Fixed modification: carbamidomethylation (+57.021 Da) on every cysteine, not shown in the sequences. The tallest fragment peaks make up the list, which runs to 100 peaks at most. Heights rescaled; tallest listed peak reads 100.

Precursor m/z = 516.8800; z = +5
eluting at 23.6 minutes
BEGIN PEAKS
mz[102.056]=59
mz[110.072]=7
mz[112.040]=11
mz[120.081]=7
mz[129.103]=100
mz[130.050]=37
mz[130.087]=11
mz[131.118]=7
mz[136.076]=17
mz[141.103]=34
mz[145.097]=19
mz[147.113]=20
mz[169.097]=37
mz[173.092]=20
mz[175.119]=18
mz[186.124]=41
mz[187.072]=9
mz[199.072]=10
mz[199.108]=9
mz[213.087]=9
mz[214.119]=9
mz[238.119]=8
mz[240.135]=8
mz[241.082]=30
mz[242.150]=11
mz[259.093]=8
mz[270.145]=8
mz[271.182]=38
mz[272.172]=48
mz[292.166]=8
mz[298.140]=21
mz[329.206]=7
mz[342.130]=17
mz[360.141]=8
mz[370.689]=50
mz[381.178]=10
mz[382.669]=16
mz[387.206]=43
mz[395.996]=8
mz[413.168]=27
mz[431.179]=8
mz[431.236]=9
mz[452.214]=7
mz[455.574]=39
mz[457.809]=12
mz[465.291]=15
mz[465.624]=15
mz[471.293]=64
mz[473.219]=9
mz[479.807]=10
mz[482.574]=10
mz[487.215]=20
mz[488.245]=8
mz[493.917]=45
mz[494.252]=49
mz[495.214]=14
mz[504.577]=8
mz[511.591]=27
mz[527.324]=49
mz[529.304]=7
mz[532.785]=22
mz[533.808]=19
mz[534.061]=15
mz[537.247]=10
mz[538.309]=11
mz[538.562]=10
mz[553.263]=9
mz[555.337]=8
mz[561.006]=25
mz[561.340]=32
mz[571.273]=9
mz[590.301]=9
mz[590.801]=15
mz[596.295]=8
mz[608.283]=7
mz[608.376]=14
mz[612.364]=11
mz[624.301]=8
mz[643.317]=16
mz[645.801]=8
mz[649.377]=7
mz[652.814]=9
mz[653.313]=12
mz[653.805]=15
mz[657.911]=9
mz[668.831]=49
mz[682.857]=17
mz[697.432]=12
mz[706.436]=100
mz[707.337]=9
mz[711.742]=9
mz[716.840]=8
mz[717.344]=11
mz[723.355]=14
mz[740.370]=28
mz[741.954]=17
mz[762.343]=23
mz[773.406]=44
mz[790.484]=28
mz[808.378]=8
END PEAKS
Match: (ac)-SETAPAETATPAPVEKSPAKKKATK [0.90]
Precursor mass error: -6.6 ppm; Intensity explained: 37%; From protein: Histone H1.5 (H1-5, P16401); Protein's organism: Homo sapiens; Neutral mass: 2579.364 Da; Order not shown by the fragments: P5-A9, E15-K16, S17-T24
What each peak is:
- 102.056: a1
- 129.103: y1-H2O
- 130.050: b1
- 130.087: y1-NH3
- 147.113: y1
- 240.135: int. APA
- 241.082: b2-H2O
- 259.093: b2
- 270.145: int. TAP
- 298.140: int. PAE
- 342.130: b3-H2O
- 360.141: b3
- 413.168: b4-H2O
- 431.179: b4
- 471.293: y13^3+
- 479.807: y9^2+
- 527.324: y15^3+
- 561.006: y16^3+
- 561.340: y16^3+ isotope
- 571.273: int. PAETAT
- 608.376: y11^2+
- 657.911: y12^2+
- 697.432: y13-H2O^2+
- 706.436: y13^2+
- 741.954: y14^2+
- 790.484: y15^2+

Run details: Sample origin: Homo sapiens. Experimental condition: strain: K562; material: nuclear fraction; extract: total protein; method: nanoLC-MS/MS Q Exactive Plus, data-dependent. The protease here was trypsin. Which fragmentation method? HCD.